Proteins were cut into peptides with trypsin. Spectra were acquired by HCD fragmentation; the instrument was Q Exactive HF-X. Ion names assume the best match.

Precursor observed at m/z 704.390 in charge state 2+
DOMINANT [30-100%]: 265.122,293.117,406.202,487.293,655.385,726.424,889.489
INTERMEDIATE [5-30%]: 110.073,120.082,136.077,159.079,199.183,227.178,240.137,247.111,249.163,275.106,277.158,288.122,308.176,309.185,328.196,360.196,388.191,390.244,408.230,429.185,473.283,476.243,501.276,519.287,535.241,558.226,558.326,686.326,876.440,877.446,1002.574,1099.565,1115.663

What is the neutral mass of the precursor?
1406.765 Da, i.e. (m/z − 1.00728) × 2.

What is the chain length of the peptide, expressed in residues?
13 residues.

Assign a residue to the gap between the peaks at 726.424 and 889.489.
The step is 163.065; tyrosine (Y) has residue mass 163.063 and matches it.

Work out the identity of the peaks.
390.244: y4 | 487.293: y5 +P | 558.326: y6 +A | 655.385: y7 +P | 328.196: y7^2 | 726.424: y8 +A | 889.489: y9 +Y | 1002.574: y10 +I | 1115.663: y11 +L | 293.117: b2 +EY | 406.202: b3 +L | 519.287: b4 +I | 275.106: b2-H2O | 388.191: b3-H2O | 501.276: b4-H2O | 265.122: a2 | 199.183: LI-CO internal | 227.178: LI internal | 240.137: APA internal | 249.163: YL-CO internal | 277.158: YL internal | 408.230: PAPAA internal | 136.077: immonium Y

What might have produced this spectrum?
EYLIYAPAPAATK (confidence 99%)

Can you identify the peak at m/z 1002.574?
Assignment for m/z 1002.574: y10, i.e. the last 10 residues (IYAPAPAATK), charge 1+.

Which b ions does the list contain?
b2, b3 and b4.